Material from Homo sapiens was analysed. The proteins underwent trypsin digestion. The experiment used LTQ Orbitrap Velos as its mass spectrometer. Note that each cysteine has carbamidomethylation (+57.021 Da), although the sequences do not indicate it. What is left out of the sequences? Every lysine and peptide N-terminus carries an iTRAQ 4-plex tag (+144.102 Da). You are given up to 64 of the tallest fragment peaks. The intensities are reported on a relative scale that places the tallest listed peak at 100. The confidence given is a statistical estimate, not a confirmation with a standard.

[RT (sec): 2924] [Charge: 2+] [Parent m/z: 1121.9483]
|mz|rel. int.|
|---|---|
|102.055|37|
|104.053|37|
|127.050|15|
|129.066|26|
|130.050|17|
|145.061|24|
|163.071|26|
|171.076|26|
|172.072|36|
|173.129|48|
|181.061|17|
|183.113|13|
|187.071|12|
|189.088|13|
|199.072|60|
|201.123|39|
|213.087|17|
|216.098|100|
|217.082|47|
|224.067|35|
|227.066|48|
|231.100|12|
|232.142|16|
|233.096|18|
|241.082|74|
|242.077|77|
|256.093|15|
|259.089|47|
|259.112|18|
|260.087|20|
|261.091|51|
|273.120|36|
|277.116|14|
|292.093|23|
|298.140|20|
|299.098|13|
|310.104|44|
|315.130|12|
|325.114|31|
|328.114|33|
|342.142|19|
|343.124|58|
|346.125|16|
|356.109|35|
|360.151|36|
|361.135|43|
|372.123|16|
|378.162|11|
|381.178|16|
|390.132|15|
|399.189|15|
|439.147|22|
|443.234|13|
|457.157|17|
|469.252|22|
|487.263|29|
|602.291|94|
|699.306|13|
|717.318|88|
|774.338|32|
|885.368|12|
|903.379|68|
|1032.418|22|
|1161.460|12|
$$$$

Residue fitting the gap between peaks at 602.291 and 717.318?
gap=115.027; residue=aspartate (D); residue mass=115.027

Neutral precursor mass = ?
The expression (m/z − 1.00728) × 2 evaluates to 2241.882 Da.

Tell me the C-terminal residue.
That is serine (S).

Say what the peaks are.
163.07,y2 +GS
277.12,y3 +N
378.16,y4 +T
232.14,b1 +S
487.26,b4 +GPT
602.29,b5 +D
717.32,b6 +D
774.34,b7 +G
903.38,b8 +E
1032.42,b9 +E
1161.46,b10 +E
145.06,y2-18
260.09,y3-17
360.15,y4-18
361.14,y4-17
469.25,b4-18
699.31,b6-18
885.37,b8-18
273.12,int TNG
328.11,int EDT-18
346.13,int EDT
372.12,int EEM-18
390.13,int EEM
102.06,imm E
104.05,imm M

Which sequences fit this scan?
SGPTDDGEEEMEEDTVTNGS 99%

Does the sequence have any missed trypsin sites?
Zero.

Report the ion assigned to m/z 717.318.
Peak m/z 717.318 -> b6: the first 6 residues (SGPTDD), charge 1+.

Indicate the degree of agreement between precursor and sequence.
Theoretical m/z = 1121.9485, thus error = -0.2 ppm.